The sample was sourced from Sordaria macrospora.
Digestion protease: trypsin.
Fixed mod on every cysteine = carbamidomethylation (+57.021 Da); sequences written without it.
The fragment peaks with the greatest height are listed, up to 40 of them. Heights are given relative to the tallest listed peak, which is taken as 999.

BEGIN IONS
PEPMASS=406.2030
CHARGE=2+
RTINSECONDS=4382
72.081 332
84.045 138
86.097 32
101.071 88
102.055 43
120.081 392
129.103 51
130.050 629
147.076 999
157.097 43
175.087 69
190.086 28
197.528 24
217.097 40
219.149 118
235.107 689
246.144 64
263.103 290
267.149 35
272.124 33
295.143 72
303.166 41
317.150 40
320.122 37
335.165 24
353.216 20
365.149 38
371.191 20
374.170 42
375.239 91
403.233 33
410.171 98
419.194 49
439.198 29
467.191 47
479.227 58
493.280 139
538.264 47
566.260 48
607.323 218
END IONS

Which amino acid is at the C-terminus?
That is glutamine (Q).

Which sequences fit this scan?
DFFVGVQ
ID confidence: 95%

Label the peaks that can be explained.
72.08: imm V, 84.05: imm Q-NH3, 101.07: imm Q, 120.08: imm F, 129.10: internal VG-CO, 130.05: y1-NH3, 147.08: y1, 157.10: internal VG, 235.11: a2, 246.14: y2, 263.10: b2, 267.15: internal FF-CO, 295.14: internal FF, 303.17: y3, 403.23: internal FVGV, 410.17: b3, 538.26: a5, 566.26: b5

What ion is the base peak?
Ion: y1. m/z: 147.076. Corresponds to the last residue (Q), charge 1+.

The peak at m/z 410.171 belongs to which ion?
mz=410.171; ion=b3; description=the first 3 residues (DFF), charge 1+